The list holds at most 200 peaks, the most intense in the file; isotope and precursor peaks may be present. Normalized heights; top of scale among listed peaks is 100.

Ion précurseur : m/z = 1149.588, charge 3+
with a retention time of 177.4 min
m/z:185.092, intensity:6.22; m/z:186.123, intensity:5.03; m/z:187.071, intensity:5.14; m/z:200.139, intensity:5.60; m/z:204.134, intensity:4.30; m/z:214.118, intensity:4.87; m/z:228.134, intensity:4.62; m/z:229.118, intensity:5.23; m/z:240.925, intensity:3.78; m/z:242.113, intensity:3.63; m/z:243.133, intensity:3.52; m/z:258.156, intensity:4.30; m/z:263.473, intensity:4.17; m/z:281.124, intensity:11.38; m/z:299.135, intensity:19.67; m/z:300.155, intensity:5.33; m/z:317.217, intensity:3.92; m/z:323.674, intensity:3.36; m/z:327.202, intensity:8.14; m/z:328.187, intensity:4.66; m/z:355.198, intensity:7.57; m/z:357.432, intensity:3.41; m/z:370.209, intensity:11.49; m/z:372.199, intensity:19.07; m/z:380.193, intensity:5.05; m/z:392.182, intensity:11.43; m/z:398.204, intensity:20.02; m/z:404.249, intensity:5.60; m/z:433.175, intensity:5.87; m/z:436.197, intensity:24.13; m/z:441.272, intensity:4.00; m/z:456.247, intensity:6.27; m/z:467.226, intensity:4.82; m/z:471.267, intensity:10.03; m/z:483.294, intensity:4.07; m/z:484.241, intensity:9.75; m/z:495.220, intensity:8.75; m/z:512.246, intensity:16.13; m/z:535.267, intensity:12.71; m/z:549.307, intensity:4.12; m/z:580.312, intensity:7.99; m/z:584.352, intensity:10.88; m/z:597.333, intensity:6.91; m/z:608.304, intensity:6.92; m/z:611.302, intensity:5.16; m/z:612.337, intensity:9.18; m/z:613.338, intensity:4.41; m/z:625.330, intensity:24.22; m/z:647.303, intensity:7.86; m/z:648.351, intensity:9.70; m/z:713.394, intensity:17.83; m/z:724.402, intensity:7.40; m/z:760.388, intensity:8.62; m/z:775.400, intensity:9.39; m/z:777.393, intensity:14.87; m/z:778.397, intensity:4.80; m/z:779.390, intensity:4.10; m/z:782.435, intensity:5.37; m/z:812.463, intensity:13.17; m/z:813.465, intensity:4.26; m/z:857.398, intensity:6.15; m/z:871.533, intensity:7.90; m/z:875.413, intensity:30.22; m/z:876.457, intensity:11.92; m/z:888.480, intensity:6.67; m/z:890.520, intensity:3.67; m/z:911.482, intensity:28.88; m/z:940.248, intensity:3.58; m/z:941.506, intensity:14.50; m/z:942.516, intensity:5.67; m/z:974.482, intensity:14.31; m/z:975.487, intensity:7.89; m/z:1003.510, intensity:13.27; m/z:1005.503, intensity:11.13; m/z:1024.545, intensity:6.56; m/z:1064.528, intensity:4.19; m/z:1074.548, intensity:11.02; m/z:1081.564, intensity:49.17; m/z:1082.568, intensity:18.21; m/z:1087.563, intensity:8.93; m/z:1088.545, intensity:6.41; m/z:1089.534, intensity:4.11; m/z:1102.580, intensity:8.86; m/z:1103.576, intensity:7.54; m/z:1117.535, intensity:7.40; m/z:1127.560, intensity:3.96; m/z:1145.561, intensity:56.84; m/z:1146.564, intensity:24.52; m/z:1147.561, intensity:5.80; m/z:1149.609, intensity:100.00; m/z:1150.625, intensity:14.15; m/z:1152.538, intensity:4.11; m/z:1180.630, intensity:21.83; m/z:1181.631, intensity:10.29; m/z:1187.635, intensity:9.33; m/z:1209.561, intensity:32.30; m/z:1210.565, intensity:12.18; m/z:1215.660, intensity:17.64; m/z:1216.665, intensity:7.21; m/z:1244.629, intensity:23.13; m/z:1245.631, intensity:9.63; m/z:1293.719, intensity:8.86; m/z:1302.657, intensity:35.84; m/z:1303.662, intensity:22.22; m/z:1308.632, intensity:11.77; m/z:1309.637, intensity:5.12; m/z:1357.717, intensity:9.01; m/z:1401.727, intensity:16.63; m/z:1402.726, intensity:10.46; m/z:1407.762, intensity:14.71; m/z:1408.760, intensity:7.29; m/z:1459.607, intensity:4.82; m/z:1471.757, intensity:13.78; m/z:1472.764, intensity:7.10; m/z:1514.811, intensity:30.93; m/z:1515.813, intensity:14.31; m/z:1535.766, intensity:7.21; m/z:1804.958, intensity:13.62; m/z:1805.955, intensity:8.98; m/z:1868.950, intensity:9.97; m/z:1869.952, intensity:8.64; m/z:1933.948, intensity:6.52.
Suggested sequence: DAIKPSGLEYLDVLPSNVNLVGM(ox)EVELVNM(ox)R (99%)
Modifications: oxidation on M23 and oxidation on M30
Calculated mass: 3445.7473 Da
Explained intensity: 59%
Cleavages seen: 20 of 30
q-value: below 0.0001
Measured neutral mass: 3445.742 Da
Annotation: 187.07 b2, 242.11 int(PSG), 258.16 y2-CH4SO, 281.12 int(PSN-H2O), 299.14 int(PSN), 300.16 b3, 327.20 int(VNL), 328.19 int(LDV), 355.20 int(PSGL), 370.21 int(KPSG), 372.20 y3-CH4SO, 380.19 y6-H2O^2, 392.18 int(YLD), 398.20 int(PSNV), 433.18 int(VGM(ox)E), 436.20 y3, 441.27 int(LDVL), 456.25 b9^2, 471.27 y4-CH4SO, 484.24 int(PSGLE), 512.25 int(PSNVN), 535.27 y4, 584.35 y5-CH4SO, 612.34 b6, 613.34 b6 isotope, 625.33 int(PSNVNL), 647.30 int(PSGLEY), 648.35 y5, 713.39 y6-CH4SO, 777.39 y6, 778.40 y6 isotope, 782.44 b8, 812.46 y7-CH4SO, 813.47 y7-CH4SO isotope, 876.46 y7, 911.48 b9, 941.51 y8-CH4SO, 942.52 y8-CH4SO isotope, 1005.50 y8, 1074.55 b10, 1087.56 y29^3, 1088.55 y9-CH4SO, 1145.56 y10-CH4SO, 1146.56 y10-CH4SO isotope, 1147.56 y10-CH4SO 2nd isotope, 1152.54 y9, 1187.64 b11, 1209.56 y10, 1210.57 y10 isotope, 1244.63 y11-CH4SO, 1245.63 y11-CH4SO isotope, 1302.66 b12, 1303.66 b12 isotope, 1308.63 y11, 1309.64 y11 isotope, 1357.72 y12-CH4SO, 1401.73 b13, 1402.73 b13 isotope, 1471.76 y13-CH4SO, 1472.76 y13-CH4SO isotope, 1514.81 b14, 1515.81 b14 isotope, 1535.77 y13, 1868.95 y17-CH4SO, 1869.95 y17-CH4SO isotope

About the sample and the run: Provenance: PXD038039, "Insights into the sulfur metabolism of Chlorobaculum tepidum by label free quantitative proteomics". The sample analysed here came from Chlorobaculum tepidum TLS. Label-free proteomics of the green sulfur bacterium Chlorobaculum tepidum at different metabolic states: sulfur production (10 h), start (20 h) and end (40 h) of sulfur consumption after incubation. Whole cell lysates and purified extracellular sulfur globules were analysed. Conditions of this sample: material: whole cell lysate; time: 40 hours post incubation. The enzyme used for digestion was trypsin. For these spectra the fragmentation method was HCD.